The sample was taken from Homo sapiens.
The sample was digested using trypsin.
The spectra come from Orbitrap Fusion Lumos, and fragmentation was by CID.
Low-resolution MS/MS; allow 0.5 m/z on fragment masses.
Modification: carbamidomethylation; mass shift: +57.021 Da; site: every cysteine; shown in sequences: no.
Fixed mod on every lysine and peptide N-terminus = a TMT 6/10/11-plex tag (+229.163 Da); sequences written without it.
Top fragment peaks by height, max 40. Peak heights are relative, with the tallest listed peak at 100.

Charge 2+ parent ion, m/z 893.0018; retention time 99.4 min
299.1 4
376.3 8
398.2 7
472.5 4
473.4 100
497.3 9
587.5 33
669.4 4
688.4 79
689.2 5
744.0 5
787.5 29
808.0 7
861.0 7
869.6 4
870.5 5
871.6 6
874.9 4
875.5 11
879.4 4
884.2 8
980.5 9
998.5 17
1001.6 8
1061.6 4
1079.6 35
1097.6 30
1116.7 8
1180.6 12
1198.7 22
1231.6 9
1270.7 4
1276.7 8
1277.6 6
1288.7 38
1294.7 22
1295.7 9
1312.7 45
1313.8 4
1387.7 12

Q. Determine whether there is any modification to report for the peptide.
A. No, nothing to report.

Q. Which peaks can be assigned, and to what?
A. 376.3 -> y1 | 473.4 -> y2 | 587.5 -> y3 | 787.5 -> y5 | 870.5 -> b5 | 998.5 -> b6 | 1198.7 -> b8 | 1312.7 -> b9 | 980.5 -> b6-H2O | 1180.6 -> b8-H2O | 1294.7 -> b9-H2O | 884.2 -> p-H2O²⁺ | 1313.8 -> b9 iso1

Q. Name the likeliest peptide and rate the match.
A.
1) WIDPEQLSNPK (98%)